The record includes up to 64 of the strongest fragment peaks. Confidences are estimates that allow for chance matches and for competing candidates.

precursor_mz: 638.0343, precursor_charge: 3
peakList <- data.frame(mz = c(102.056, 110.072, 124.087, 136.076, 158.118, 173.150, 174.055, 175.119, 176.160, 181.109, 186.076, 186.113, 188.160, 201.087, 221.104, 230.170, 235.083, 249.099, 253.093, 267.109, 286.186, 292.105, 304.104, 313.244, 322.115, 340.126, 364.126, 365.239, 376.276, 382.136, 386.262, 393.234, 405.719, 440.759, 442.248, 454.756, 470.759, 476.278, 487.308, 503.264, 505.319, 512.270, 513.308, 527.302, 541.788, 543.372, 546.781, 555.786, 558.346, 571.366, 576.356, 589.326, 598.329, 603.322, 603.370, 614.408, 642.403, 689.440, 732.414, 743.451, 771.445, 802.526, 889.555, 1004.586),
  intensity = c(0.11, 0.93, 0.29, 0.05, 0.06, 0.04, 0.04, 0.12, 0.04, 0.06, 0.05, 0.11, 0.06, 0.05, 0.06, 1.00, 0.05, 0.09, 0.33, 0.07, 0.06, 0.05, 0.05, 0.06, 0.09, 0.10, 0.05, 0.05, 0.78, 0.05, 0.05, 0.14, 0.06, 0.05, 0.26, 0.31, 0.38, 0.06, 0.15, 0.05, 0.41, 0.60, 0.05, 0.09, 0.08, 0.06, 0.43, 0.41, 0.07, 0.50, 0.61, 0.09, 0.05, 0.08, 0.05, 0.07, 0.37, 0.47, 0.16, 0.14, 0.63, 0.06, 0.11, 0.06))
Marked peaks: 230.170 -> whole tag, 110.072 -> Imm-H, 376.276 -> y1, 771.445 -> b4, 576.356 -> y3, 512.270 -> b6(2+), 571.366 -> b2, 689.440 -> y4, 546.781 -> b7-H2O(2+), 555.786 -> b7(2+), 505.319 -> y2, 642.403 -> b3, 253.093 -> int(HD), 454.756 -> b5(2+), 487.308 -> y2-H2O, 743.451 -> a4, 889.555 -> y6, 102.056 -> Imm-E, 340.126 -> int(HDS), 322.115 -> int(HDS-H2O), 249.099 -> int(EH-H2O), 603.322 -> b8-H2O(2+), 558.346 -> y3-H2O, 267.109 -> int(EH), 614.408 -> a3, 1004.586 -> y7, 802.526 -> y5, 286.186 -> b2(2+), 543.372 -> a2, 503.264 -> b6-H2O(2+), 201.087 -> int(AE), 364.126 -> int(EHD-H2O), 382.136 -> int(EHD)
Best candidate: (+229.16)-LK(+100.02)AEHDSILAEK(+229.16)
Estimated confidence: 90%
Modifications: a TMT 6/10/11-plex tag on the N-terminus, succinylation on K2 and a TMT 6/10/11-plex tag on K12
Calculated mass: 1911.0719 Da
Mass error: +4.8 ppm
Share of listed intensity explained: 77%
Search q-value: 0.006
Protein match: Threonine--tRNA ligase 1, cytoplasmic (Tars1, Q9D0R2)
Location: 63-74
Protein's organism: Mus musculus

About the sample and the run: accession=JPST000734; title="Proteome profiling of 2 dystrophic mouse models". Species of origin: Mus musculus. Conditions of this sample: strain: C57BL/6 background; material: tibialis anterior muscle; health: mixed: healthy and Duchenne muscular dystrophy models; time: 16 weeks of age; multiplexed genotypes: wild type, mdx, mdx52 (3 mice each); fraction: IEF fraction 43. Peptides were generated by digestion with trypsin. The spectra come from Q Exactive, and fragmentation was by HCD.